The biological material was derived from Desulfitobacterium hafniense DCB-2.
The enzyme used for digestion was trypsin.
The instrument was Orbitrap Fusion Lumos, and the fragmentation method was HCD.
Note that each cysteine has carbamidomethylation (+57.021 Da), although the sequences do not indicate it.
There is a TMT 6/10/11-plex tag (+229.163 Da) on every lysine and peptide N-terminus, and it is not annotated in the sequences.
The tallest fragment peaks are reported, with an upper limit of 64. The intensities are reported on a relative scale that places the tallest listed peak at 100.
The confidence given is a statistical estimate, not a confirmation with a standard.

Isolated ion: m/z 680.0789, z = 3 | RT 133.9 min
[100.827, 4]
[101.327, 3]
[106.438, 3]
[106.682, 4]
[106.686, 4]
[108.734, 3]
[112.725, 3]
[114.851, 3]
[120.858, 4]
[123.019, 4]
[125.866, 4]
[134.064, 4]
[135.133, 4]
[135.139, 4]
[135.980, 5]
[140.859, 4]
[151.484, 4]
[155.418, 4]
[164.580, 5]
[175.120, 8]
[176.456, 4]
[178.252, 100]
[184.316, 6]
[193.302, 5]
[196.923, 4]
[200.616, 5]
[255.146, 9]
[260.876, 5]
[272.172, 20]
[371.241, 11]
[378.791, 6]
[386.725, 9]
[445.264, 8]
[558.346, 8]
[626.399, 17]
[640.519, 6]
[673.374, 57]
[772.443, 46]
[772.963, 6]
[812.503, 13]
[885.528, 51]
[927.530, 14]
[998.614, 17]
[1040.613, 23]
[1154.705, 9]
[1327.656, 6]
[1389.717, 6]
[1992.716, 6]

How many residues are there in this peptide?
Number of residues: 18.

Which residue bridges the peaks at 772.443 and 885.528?
The residue matching the gap of 113.085 is leucine or isoleucine (L/I), residue mass 113.084.

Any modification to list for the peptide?
None to report.

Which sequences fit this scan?
SGAIDVIIIDSVAALVPR, 0.99

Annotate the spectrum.
b5 (673.374) | b7 (885.528) | b6 (772.443) | y10 (1040.613) | y2 (272.172) | y6 (626.399) | b8 (998.614) | y9 (927.530) | y8 (812.503) | y3 (371.241) | y2-NH3 (255.146) | y1 (175.120) | b3 (445.264) | b4 (558.346)

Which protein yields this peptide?
Protein RecA (recA, B8G068), residues 136 to 153.

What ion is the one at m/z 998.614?
The ion observed at m/z 998.614 is b8. It represents the first 8 residues (SGAIDVII), charge 1+.

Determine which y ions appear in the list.
y1, y2, y3, y6, y8, y9 and y10.